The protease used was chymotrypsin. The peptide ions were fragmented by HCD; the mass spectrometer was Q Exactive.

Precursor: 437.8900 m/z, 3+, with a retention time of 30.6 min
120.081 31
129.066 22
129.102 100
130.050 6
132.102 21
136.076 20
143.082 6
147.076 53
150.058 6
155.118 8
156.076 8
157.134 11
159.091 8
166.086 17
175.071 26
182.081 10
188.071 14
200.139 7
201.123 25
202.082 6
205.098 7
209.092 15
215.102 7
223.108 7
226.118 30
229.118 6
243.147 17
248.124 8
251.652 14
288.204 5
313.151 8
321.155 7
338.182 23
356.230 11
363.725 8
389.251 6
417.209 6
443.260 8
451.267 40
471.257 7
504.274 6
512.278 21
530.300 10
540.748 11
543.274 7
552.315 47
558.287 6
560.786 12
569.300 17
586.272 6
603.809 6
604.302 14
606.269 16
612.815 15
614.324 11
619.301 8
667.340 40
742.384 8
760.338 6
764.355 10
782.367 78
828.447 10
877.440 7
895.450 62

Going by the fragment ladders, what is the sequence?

Precursor m/z = 437.8900, charge = 3+, neutral mass = 1310.648 Da.

Series: y; read from: C-terminus; start: water plus a proton (19.018):
y1 182.081: +163.063 = Y
y2 338.182: +156.101 = R
y3 451.267: +113.085 = L/I
y4 552.315: +101.048 = T
y5 667.340: +115.025 = D
y6 782.367: +115.027 = D
y7 895.450: +113.083 = L/I
Step from the final y ion to the whole peptide (MH+): 416.21 = a stretch of undetermined residues

b series, reading in from the N-terminus, initial value a proton (1.007):
b2 175.071: +174.064 = possibly S + S
b4 417.209: +242.138 = a gap that may be E + L/I, or K + N (this step gives no order)

So far the sequence reads <174.064><242.138>LDDTLRY, with masses in place of the unread parts. I and L are not distinguished.

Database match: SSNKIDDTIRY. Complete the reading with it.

174.064 Da is SS, whose residues add up to 174.064.
242.138 Da is NK, whose residues add up to 242.138.
The peptide's calculated mass is 1310.647 Da.

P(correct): 0.99
Assigned peaks: y1 182.081; y2 338.182; y3 451.267; y4 552.315; y5 667.340; y6 782.367; y7 895.450; y8++ 512.278; y9++ 569.300; y10++ 612.815; b2 175.071; b4 417.209; y2-NH3 321.155; y6-H2O 764.355; y7-H2O 877.440; y9-NH3++ 560.786; y10-H2O++ 603.809; y10-NH3++ 604.302; a2 147.076; int(ID-CO) 201.123; int(SN) 202.082; int(ID) 229.118; int(NK) 243.147; int(NKI) 356.230; int(SNKI) 443.260; int(NKID) 471.257; imm(Y) 136.076